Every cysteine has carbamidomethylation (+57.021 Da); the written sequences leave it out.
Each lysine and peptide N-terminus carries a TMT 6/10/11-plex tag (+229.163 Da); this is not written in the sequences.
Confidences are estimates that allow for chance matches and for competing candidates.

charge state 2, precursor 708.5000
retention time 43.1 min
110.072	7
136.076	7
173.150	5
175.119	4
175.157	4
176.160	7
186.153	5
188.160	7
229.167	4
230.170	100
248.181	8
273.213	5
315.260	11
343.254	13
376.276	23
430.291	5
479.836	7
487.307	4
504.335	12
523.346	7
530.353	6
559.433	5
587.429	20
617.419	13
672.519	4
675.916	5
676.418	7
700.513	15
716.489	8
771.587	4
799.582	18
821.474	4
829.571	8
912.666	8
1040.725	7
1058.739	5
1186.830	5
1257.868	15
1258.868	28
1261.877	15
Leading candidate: KLIVAGK
Probability: 60%
Lower-ranked matches: KLVIAGK (confidence 30%)
These differ by one swap of neighbours.
Measured neutral mass: 1414.985 Da
Fragment ions (best match):
mz,ion
376.276,y1
504.335,y3
716.489,y5
829.571,y6
587.429,b1
700.513,b2
912.666,b4
1040.725,b6
487.307,y3-NH3
559.433,a1
672.519,a2
230.170,intact tag

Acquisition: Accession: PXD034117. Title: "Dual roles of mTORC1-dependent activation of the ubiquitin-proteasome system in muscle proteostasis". Sampled organism(s): Mus musculus. The sample: material: skeletal muscle. Protein digestion was performed with trypsin. Source instrument: Q Exactive HF.